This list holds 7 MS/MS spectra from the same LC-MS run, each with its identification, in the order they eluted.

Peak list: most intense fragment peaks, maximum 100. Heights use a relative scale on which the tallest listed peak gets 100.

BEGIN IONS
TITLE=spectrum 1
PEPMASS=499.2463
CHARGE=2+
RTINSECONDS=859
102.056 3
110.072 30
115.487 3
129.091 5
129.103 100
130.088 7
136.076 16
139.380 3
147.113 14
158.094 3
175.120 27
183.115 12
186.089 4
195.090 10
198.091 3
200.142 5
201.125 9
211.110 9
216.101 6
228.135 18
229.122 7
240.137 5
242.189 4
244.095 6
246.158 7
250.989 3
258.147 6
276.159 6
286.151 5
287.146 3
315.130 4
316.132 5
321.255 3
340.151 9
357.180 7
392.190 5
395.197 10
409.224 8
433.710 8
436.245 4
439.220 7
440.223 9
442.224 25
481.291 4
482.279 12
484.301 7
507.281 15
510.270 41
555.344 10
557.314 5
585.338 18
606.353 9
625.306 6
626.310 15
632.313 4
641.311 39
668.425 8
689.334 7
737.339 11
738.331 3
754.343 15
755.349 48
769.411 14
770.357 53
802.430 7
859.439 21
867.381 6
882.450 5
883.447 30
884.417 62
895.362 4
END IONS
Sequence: LNEMTYAR (confidence 0.99)
Monoisotopic mass: 996.4699 Da; Mass error: +8.2 ppm; Matched intensity: 27%; Source protein: 1,4-alpha-glucan branching enzyme GlgB (glgB, A0A4P6HXL1)
Fragment matches:
ion	m/z
y_6+	770.357
y_4+	510.270
y_5+	641.311
y_1+	175.120
b_2+	228.135
imm. Y	136.076
b_3-NH3+	340.151
b_2-NH3+	211.110
y_3+	409.224
y_2+	246.158
b_3+	357.180
y_7-NH3+	867.381
a_2+	200.142
y_1-NH3+	158.094
imm. E	102.056

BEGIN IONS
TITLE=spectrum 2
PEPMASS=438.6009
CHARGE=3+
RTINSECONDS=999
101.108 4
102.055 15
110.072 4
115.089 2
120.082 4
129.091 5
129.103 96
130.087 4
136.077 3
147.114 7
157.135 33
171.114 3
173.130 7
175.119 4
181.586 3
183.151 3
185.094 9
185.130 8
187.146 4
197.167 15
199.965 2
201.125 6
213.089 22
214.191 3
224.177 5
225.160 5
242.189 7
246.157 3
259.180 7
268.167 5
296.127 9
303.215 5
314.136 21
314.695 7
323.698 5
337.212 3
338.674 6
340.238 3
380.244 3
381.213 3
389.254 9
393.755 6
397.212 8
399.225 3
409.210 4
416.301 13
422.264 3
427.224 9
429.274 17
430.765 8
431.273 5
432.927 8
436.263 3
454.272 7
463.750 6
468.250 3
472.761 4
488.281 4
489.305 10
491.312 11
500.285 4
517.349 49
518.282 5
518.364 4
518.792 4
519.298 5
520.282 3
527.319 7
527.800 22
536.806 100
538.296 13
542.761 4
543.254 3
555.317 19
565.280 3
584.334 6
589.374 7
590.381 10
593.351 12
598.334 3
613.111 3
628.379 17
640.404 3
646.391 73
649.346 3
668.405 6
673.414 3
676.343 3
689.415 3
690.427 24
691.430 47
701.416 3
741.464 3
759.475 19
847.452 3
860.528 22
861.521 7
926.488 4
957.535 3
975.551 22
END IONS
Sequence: KLPDTLETLRK (confidence 0.99)
Monoisotopic mass: 1312.7715 Da; Mass error: +7.2 ppm; Matched intensity: 65%; Source protein: AI-2E family transporter (C3Y92_06715, A0A4P6HIG7)
Fragment matches:
ion	m/z
y_9++	536.806
y_1-H2O+	129.103
y_5+	646.391
y_4+	517.349
internal-PD	213.089
y_8+	975.551
y_7+	860.528
y_9-H2O++	527.800
internal-PDT	314.136
y_6+	759.475
b_5+	555.317
y_5-H2O+	628.379
imm. E	102.055
b_5-NH3+	538.296
y_3+	416.301
y_10++	593.351
internal-PD-CO	185.094
internal-LPDT	427.224
internal-PDT-H2O	296.127
precursor-NH3+++	432.927
y_7++	430.765
b_2+	242.189
y_1+	147.114
a_5+	527.319
y_4++	259.180
b_4+	454.272
y_5-H2O++	314.695
b_10++	584.334
b_6+	668.405
b_2-NH3+	225.160
y_2+	303.215
b_2-H2O+	224.177
y_5++	323.698
y_8++	488.281
a_1+	101.108
internal-ETLR	500.285
y_1-NH3+	130.087
b_7++	399.225
a_6+	640.404
y_6-H2O+	741.464
b_4-H2O+	436.263
y_8-H2O+	957.535
a_2+	214.191
y_6++	380.244

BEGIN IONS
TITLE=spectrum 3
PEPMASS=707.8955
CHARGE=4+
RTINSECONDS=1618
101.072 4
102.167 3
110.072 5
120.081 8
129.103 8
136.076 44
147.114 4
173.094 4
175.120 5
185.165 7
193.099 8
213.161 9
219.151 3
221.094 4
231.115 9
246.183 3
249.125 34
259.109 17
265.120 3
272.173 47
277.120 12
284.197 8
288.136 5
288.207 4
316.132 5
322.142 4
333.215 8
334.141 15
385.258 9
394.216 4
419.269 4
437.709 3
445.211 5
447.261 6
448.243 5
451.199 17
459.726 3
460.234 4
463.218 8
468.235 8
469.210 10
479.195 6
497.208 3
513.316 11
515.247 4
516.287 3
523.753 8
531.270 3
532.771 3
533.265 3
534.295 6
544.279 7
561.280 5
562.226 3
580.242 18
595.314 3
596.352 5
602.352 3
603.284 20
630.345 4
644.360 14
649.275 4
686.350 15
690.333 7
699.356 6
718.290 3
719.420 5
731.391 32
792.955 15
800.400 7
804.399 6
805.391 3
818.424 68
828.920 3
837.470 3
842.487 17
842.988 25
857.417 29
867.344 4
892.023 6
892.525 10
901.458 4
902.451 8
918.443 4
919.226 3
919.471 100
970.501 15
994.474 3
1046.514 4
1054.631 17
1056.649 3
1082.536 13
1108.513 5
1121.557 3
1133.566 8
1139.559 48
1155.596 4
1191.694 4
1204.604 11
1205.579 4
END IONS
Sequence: ATM(+15.99)VKDAANQVVFFVHPAANKIEIAK (confidence 0.90)
Monoisotopic mass: 2827.5055 Da; Mass error: +16.7 ppm; Matched intensity: 16%; Source protein: Large ribosomal subunit protein uL23 (rplW, A0A4P6HMM8)
Fragment matches:
ion	m/z
y_15++ iso1	842.988
y_15++	842.487
y_10+	1054.631
y_14++	792.955
y_16++ iso1	892.525
b_10++	523.753
y_1-H2O+	129.103
imm. F	120.081
y_16++	892.023
b_8+	804.399
imm. H	110.072
y_11++	596.352
y_13++	719.420
b_10-NH3++	515.247
b_9+	918.443
b_2+	173.094
y_1+	147.114
y_11+	1191.694
b_10+	1046.514
imm. Q	101.072
b_9++	459.726

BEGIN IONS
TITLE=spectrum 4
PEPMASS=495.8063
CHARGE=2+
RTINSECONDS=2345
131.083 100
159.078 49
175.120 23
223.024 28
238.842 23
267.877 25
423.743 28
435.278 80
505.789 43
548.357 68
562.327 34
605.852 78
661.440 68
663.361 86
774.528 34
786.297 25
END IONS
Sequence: ESILLFLR (confidence 0.95); else ESIILFLR (confidence 0.05)
These differ only by I and L, which have the same mass.
Monoisotopic mass: 989.5910 Da; Mass error: +7.1 ppm; Matched intensity: 34%
Fragment matches under the best match:
ion	m/z
y_3+	435.278
y_4+	548.357
y_5+	661.440
y_6+	774.528
y_1+	175.120

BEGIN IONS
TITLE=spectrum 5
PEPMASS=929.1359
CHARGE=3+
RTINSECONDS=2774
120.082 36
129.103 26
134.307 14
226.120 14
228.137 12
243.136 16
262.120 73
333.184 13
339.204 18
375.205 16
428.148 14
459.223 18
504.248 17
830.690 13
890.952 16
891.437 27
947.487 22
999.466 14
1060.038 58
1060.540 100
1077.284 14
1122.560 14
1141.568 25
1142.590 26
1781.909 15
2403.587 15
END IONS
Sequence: FNLEYPQLPDALMKEADIAMYNAK (confidence 0.90)
Monoisotopic mass: 2784.3503 Da; Mass error: +12.8 ppm; Matched intensity: 67%; Source protein: Diguanylate cyclase DosC (C3Y92_17410, A0A4P6HQD3)
Fragment matches:
ion	m/z
y_19++ iso1	1060.540
b_2+	262.120
y_19++	1060.038
imm. F	120.082
y_1-H2O+	129.103
y_20++	1141.568
y_17++	947.487
internal-PQL	339.204
b_4+	504.248
b_3+	375.205
internal-LE	243.136
internal-PQ	226.120
internal-NL	228.137

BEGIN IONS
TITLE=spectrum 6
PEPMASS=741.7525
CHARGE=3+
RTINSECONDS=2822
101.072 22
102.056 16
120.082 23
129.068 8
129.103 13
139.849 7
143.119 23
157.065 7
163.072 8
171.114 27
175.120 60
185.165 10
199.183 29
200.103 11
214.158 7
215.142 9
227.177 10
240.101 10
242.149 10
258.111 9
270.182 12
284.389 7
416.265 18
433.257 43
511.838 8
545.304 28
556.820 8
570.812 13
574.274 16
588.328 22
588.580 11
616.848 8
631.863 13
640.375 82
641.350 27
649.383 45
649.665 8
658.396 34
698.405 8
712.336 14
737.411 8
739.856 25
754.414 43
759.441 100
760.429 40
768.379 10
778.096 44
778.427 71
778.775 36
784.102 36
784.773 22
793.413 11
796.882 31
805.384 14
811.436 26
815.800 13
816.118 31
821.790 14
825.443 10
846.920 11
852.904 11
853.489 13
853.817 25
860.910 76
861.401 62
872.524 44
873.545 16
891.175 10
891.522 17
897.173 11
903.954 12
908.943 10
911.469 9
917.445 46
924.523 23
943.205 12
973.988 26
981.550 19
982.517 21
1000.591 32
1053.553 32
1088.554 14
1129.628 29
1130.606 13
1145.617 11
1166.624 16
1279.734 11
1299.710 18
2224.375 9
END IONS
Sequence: AVAQAEALGIGLEQLTLEQLR (confidence 0.99)
Monoisotopic mass: 2222.2270 Da; Mass error: +3.9 ppm; Matched intensity: 33%; Source protein: Argininosuccinate lyase (argH, A0A4V0YQY8)
Fragment matches:
ion	m/z
y_6+	759.441
y_5-H2O+	640.375
y_1+	175.120
y_7+	872.524
b_8+	754.414
y_5+	658.396
y_8+	1000.591
y_9+	1129.628
y_4+	545.304
b_2+	171.114
b_9+	811.436
b_10+	924.523
a_2+	143.119
imm. Q	101.072
b_11+	981.550
y_3+	416.265
imm. E	102.056
b_3+	242.149
y_12-NH3++	698.405
a_3+	214.158

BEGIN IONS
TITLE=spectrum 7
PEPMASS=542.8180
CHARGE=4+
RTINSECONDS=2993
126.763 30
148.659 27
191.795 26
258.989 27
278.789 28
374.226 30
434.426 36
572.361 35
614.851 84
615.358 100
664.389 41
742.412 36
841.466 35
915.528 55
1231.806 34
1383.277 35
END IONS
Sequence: GIDKAVASVVAELETLAKPTR (confidence 0.90)
Monoisotopic mass: 2167.2212 Da; Mass error: +10.0 ppm; Matched intensity: 59%; Source protein: Chaperonin GroEL (groL, A0A4V0YRB5)
Fragment matches:
ion	m/z
y_11++ iso1	615.358
y_11++	614.851
y_8+	915.528
y_12++	664.389
b_8+	742.412
b_9+	841.466
y_5+	572.361

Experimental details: Experimental condition: material: cells; genotype: wild type; treatment: electron donor: ethanol; dose: 20 mM; medium: sulfate basal medium with cobalt and vitamin B12; time: mid-exponential phase. The sample was digested using trypsin. Fragmentation by HCD; spectra measured on Orbitrap Exploris 480.